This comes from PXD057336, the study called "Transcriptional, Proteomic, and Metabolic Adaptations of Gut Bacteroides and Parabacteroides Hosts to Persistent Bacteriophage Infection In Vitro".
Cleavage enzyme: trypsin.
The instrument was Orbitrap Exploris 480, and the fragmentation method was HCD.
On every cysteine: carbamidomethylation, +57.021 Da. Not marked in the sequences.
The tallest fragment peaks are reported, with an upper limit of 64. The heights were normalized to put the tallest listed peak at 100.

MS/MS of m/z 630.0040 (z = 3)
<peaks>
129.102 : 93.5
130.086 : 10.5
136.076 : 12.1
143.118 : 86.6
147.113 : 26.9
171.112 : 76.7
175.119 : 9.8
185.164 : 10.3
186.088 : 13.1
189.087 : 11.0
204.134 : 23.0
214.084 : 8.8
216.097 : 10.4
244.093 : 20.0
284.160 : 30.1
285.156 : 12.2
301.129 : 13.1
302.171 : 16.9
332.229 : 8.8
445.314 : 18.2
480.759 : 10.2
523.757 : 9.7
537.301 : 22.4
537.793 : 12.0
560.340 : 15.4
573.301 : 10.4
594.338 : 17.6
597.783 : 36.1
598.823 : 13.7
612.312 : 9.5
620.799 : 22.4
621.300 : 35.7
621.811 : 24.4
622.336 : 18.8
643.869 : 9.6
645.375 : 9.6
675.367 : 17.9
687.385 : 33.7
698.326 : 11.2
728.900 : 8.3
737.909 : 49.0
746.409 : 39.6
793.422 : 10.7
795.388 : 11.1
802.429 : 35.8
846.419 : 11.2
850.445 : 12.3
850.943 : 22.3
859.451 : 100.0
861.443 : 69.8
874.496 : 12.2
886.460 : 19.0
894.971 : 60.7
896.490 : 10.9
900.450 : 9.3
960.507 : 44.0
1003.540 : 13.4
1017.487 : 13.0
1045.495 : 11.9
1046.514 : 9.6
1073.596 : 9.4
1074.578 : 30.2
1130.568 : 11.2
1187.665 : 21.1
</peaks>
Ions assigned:
m/z 147.113: y1 +K
m/z 204.134: y2 +G
m/z 332.229: y3 +K
m/z 445.314: y4 +I
m/z 560.340: y5 +D
m/z 675.367: y6 +N[Deamidated]
m/z 746.409: y7 +A
m/z 874.496: y8 +K
m/z 1003.540: y9 +E
m/z 1074.578: y10 +A
m/z 537.793: y10²⁺
m/z 1187.665: y11 +I
m/z 594.338: y11²⁺
m/z 643.869: y12²⁺ +V
m/z 687.385: y13²⁺ +S
m/z 737.909: y14²⁺ +T
m/z 802.429: y15²⁺ +E
m/z 859.451: y16²⁺ +N
m/z 573.301: y16³⁺
m/z 894.971: y17²⁺ +A
m/z 171.112: b2 +VA
m/z 285.156: b3 +N
m/z 129.102: y1-H2O
m/z 130.086: y1-NH3
m/z 728.900: y14-H2O²⁺
m/z 793.422: y15-H2O²⁺
m/z 850.445: y16-H2O²⁺
m/z 850.943: y16-NH3²⁺
m/z 886.460: y17-NH3²⁺
m/z 143.118: a2
m/z 186.088: int(AN)
m/z 189.087: int(TS)
m/z 216.097: int(NE-CO)
m/z 244.093: int(NE)
Call: VANETSVIAEKAN[Deamidated]DIKGK (confidence 99%)
Mods: deamidation on N13; Formula: C80H138N22O30; Explained intensity: 64%; Cleavages seen: 17 of 17; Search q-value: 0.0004; Neutral mass: 1886.990 Da